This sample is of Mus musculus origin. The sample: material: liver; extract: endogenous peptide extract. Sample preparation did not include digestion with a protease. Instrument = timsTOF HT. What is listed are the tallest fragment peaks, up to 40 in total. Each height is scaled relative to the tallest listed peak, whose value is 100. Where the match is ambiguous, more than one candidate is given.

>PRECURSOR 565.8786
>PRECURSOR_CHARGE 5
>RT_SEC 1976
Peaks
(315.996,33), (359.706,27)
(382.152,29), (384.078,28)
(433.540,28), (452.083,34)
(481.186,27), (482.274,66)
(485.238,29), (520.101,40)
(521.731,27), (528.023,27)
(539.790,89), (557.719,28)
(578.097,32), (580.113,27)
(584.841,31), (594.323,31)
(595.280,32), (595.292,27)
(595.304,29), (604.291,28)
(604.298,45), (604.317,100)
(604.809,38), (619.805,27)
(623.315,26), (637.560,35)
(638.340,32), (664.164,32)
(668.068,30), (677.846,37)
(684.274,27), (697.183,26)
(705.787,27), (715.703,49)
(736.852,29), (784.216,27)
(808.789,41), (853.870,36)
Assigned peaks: 482.274 [y8^2] | 539.790 [y9^2] | 604.298 [y10^2] | 677.846 [y11^2] | 595.304 [y10-H2O^2]
ID: GVHDASDKRFQETFEDVFSDRALR - 60%